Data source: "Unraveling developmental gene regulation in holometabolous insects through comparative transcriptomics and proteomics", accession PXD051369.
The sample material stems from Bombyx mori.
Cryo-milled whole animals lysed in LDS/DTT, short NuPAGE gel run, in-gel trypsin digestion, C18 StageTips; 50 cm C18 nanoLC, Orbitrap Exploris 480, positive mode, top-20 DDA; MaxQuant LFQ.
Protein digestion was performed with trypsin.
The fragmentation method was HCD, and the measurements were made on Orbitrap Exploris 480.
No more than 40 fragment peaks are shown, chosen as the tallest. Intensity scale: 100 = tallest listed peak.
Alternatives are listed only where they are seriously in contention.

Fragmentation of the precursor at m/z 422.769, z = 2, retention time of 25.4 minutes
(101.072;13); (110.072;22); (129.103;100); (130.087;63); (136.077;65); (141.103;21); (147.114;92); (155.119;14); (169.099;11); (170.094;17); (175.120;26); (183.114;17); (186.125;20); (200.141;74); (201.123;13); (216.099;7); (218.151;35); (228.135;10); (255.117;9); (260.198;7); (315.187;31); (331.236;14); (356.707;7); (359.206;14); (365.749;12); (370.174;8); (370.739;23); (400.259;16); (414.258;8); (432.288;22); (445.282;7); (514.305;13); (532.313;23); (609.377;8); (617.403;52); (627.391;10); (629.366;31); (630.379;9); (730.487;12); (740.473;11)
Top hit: NLK[+57.0215]TLAK
Confidence: very likely, 90%
Modified residues: carbamidomethylation on K3
Molecular formula: C37H69N11O11
Calculated mass: 843.5178 Da
Explained intensity: 57%
Bonds covered: 6 of 6
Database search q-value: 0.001
Taxon: Bombyx mori
Precursor neutral mass: 843.523 Da
Residues the ladder does not order: none
What each peak is:
y1-H2O+ 129.103
y1-NH3+ 130.087
y1+ 147.114
a2+ 200.141
y2-NH3+ 201.123
y2+ 218.151
b2+ 228.135
y3+ 331.236
y6++ 365.749
internal LK[+57.0215]T 400.259
prec-NH3++ 414.258
y4+ 432.288
b4+ 514.305
b5-H2O+ 609.377
y5+ 617.403
b5+ 627.391
y6+ 730.487